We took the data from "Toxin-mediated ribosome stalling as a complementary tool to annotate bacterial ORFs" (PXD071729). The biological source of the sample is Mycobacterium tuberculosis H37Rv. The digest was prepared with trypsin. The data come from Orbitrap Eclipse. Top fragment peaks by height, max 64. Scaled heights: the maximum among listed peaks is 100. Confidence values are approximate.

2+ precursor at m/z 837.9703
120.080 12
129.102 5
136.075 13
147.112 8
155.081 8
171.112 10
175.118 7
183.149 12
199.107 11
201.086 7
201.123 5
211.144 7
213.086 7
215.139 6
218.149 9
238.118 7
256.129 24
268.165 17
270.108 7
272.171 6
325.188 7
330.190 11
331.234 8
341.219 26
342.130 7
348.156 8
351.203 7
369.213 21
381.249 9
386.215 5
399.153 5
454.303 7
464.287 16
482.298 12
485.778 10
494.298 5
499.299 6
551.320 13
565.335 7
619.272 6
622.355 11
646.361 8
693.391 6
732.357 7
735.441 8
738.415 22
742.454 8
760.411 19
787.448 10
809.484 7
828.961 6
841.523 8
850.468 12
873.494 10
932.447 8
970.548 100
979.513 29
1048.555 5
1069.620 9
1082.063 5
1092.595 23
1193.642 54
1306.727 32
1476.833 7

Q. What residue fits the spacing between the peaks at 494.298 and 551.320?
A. The match is glycine (G): gap 57.022, residue mass 57.021.

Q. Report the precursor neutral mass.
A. 1673.926 Da, found by subtracting 1.00728 from the m/z and multiplying the difference by 2.

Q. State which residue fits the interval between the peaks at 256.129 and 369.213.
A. For a gap of 113.084, the match is leucine or isoleucine (L/I), with residue mass 113.084.

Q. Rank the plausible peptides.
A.
1. TPGLLTIEDLAGYLAK - 99%

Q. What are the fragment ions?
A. 129.102 [y(1)-H2O], 136.075 [Imm-Y], 147.112 [y(1)], 155.081 [int PG], 171.112 [a(2)], 199.107 [b(2)], 201.123 [y(2)-NH3], 215.139 [int LT], 218.149 [y(2)], 238.118 [b(3)-H2O], 256.129 [b(3)], 268.165 [int PGL], 331.234 [y(3)], 341.219 [a(4)], 351.203 [b(4)-H2O], 369.213 [b(4)], 381.249 [int PGLL], 454.303 [a(5)], 464.287 [b(5)-H2O], 482.298 [b(5)], 494.298 [y(4)], 551.320 [y(5)], 565.335 [b(6)-H2O], 622.355 [y(6)], 735.441 [y(7)], 787.448 [y(15)^2+], 828.961 [p-H2O^2+], 850.468 [y(8)], 979.513 [y(9)], 1092.595 [y(10)], 1193.642 [y(11)], 1306.727 [y(12)], 1476.833 [y(14)]

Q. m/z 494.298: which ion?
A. Assignment for m/z 494.298: y(4), i.e. the last 4 residues (YLAK), charge 1+.

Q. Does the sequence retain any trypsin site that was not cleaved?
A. Missed sites: 0.

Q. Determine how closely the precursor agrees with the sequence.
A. The mass error is +1.2 ppm, as the calculated m/z is 837.9693.

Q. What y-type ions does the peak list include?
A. y1, y2, y3, y4, y5, y6, y7, y8, y9, y10, y11, y12, y14 and y15.